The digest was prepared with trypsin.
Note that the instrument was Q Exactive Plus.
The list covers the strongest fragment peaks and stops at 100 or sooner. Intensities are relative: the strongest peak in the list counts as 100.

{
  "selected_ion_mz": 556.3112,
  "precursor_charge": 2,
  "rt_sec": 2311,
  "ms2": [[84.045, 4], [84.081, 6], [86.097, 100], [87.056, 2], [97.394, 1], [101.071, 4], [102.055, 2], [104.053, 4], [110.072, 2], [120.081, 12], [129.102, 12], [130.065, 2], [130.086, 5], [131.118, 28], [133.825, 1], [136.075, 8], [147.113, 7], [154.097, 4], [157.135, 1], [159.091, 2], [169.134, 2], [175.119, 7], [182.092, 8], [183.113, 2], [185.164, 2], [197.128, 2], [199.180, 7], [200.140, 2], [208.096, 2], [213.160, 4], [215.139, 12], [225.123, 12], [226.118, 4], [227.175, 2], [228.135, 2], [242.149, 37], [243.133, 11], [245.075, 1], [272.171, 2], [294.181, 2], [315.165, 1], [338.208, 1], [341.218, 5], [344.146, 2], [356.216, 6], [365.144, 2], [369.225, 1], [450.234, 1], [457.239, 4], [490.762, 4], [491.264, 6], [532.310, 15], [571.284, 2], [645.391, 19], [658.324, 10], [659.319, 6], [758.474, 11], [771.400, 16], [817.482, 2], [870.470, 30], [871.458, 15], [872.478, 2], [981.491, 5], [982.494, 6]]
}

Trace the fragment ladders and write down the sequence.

The precursor at m/z 556.3112, charge 2+, has a neutral mass of 1110.608 Da.

Starting from water plus a proton (19.018), the y series reads from the C-terminus:
y1 147.113: +128.095 = K
y2 294.181: +147.068 = F
y3 457.239: +163.058 = Y
y4 571.284: +114.045 = N
y5 658.324: +87.040 = S
y6 771.400: +113.076 = L/I
y7 870.470: +99.070 = V
From: last y ion; to: whole peptide (MH+); difference: 241.15 = a gap that may be L/I + Q (this step gives no order)

Stepping through the b ions from the N-terminus, beginning from a proton (1.007):
b2 242.149: +241.142 = a gap that may be L/I + Q (this step gives no order)
b3 341.218: +99.069 = V

Reading, N- to C-terminus: (241.142 Da)VLSNYFK (unresolved stretches are given as masses). L is written for L/I.

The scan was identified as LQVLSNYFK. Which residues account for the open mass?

241.142: LQ, 241.143 by calculation
Peptide mass: 1110.607 Da (calculated).

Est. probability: 0.99
Fragment assignments: imm Q-17 84.045; imm K-17 84.081; imm L/I 86.097; imm N 87.056; imm Q 101.071; imm F 120.081; y1-18 129.102; y1-17 130.086; imm Y 136.075; y1 147.113; int(VL-28) 185.164; int(QV-28) 200.140; int(VL) 213.160; b2-17 225.123; int(QV) 228.135; b2 242.149; y2 294.181; int(LSN) 315.165; b3 341.218; int(SNY) 365.144; y3 457.239; y8-18^2 490.762; y4 571.284; y5 658.324; y6 771.400; y7 870.470; y8-17 981.491; y8-17 M+1 982.494